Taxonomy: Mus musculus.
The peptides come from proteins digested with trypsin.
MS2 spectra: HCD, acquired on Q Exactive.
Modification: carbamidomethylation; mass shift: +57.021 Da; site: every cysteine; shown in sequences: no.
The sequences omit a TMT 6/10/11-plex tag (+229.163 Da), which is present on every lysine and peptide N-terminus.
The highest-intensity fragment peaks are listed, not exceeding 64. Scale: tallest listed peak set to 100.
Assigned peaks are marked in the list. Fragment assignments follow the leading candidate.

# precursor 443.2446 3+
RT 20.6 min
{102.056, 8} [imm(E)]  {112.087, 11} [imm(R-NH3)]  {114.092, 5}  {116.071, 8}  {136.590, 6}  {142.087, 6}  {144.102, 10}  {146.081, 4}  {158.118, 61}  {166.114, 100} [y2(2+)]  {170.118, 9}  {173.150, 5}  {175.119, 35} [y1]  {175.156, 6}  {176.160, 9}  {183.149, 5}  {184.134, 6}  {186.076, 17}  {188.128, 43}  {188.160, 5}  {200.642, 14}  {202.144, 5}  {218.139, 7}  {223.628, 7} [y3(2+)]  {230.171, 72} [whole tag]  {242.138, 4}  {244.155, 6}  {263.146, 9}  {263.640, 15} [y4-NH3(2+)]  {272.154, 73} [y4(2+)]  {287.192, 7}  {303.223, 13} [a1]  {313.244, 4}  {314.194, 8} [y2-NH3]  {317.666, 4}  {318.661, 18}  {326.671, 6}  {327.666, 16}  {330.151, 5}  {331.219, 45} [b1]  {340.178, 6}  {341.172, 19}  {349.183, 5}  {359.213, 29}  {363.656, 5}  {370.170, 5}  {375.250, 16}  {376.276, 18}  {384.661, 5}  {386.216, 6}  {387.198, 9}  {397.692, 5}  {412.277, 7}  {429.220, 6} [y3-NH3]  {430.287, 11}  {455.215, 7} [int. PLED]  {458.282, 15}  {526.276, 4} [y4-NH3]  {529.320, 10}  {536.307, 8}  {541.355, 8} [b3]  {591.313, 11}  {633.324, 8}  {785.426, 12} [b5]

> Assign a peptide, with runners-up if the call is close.
TPLEDPN(deam)RR
Assignment confidence: 0.98

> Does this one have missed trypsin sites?
Cleavage did not occur after R8; the total is 1.

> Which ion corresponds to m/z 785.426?
The peak at m/z 785.426 is the ion b5, which here means the first 5 residues (TPLED), charge 1+.

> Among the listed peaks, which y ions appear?
y1, y2, y3 and y4.

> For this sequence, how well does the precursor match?
The m/z calculates to 443.2438, so the error is +1.9 ppm.